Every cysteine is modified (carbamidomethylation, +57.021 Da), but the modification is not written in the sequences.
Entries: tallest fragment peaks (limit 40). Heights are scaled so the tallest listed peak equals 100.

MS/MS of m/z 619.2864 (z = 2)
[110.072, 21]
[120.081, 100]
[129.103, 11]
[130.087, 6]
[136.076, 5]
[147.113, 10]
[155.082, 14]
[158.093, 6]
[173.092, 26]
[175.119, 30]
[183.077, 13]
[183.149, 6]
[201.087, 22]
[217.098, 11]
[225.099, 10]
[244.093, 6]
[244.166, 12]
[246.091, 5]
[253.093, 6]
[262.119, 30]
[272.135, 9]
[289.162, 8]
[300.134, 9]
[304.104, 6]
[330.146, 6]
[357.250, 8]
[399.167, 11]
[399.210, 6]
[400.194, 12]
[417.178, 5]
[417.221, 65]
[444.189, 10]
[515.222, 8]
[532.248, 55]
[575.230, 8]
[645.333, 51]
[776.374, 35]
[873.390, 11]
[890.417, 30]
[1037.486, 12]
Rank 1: EAFNMIDQNR, 0.99
Mods: none
Molecular formula: C51H80N16O18S
Calculated monoisotopic mass: 1236.5557 Da
Mass error: +2.0 ppm
Share of listed intensity explained: 79%
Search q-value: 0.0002
Measured neutral mass: 1236.558 Da
Matched peaks:
  175.12 y1
  289.16 y2
  417.22 y3
  532.25 y4
  645.33 y5
  776.37 y6
  890.42 y7
  1037.49 y8
  201.09 b2
  158.09 y1-NH3
  272.14 y2-NH3
  399.21 y3-H2O
  400.19 y3-NH3
  515.22 y4-NH3
  873.39 y7-NH3
  183.08 b2-H2O
  330.15 b3-H2O
  444.19 b4-H2O
  575.23 b5-H2O
  173.09 a2
  244.09 internal-DQ
  246.09 internal-NM
  262.12 internal-FN
  120.08 imm F

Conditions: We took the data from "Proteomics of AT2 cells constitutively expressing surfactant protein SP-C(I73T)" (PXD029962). The sample originates from Mus musculus. Sample conditions: strain: C57BL/6J; material: isolated lung alveolar type 2 cells; genotype: Sftpc I73T knock-in with Emc3 deletion in AT2 cells (I73T/CreERT;Emc3 flox/flox). Protein cleavage by trypsin. Spectra from Q Exactive HF, fragmentation method HCD.